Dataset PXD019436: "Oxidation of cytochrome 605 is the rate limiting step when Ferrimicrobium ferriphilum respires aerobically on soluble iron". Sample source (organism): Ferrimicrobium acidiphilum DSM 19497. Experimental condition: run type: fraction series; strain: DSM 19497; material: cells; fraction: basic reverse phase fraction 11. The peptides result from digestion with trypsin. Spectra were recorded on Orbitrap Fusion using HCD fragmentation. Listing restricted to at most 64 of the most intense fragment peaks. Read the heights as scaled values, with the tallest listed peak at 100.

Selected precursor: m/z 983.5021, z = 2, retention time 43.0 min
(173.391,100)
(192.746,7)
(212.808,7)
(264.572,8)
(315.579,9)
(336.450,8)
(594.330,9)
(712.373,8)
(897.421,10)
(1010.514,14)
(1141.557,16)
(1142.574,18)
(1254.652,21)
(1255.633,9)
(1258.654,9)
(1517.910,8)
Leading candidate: LDLNQQLMESSLLDHPL (90%)
Mods: none; Chemical formula: C85H140N22O29S; Calculated monoisotopic mass: 1964.9877 Da; Error: +1.0 ppm; Share of listed intensity explained: 26%; Cleavages seen: 4 of 16; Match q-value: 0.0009; Residues the ladder does not order: L1-Q6, E9-L12, L13-L17
Peak annotations: y(5) at 594.330 | y(9) at 1010.514 | y(10) at 1141.557 | y(11) at 1254.652 | b(6) at 712.373